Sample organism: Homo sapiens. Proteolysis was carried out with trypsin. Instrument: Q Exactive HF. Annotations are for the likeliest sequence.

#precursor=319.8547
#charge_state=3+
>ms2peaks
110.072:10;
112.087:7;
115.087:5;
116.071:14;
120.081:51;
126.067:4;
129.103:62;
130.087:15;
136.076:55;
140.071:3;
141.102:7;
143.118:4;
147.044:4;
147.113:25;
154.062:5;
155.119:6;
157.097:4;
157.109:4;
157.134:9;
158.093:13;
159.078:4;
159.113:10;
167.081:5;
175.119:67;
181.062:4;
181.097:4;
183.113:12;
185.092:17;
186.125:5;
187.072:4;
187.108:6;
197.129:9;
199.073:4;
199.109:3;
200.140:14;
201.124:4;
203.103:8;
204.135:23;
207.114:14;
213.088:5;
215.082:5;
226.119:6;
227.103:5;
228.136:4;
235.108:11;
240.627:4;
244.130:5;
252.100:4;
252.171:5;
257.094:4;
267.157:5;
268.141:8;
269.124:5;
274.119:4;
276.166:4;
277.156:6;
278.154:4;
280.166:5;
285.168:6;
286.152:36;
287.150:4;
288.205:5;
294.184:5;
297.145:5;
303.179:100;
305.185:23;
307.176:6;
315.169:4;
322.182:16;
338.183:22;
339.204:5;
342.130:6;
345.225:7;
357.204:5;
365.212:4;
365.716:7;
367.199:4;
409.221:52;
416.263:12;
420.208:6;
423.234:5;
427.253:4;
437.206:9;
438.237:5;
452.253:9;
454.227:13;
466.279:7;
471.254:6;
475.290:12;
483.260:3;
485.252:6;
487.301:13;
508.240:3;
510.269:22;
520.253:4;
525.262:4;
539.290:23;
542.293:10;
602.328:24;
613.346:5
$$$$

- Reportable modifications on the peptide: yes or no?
  No reportable modification.

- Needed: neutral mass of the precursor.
  The expression (m/z − 1.00728) × 3 evaluates to 956.542 Da.

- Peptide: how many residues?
  8 residues in total.

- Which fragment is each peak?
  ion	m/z
y2	303.179
y1	175.119
y2-NH3	286.152
y5	602.328
a2	200.140
b4-NH3	454.227
y1-NH3	158.093
y4	487.301
y3	416.263
b5	542.293
Imm-R-NH3	112.087
y6++	365.716
y2-H2O	285.168
b4	471.254
b3-NH3	339.204
y6-NH3++	357.204
b5-NH3	525.262
internal KDA	315.169
y1-H2O	157.109
b2	228.136

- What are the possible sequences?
  1. NLKDAIQR | 99%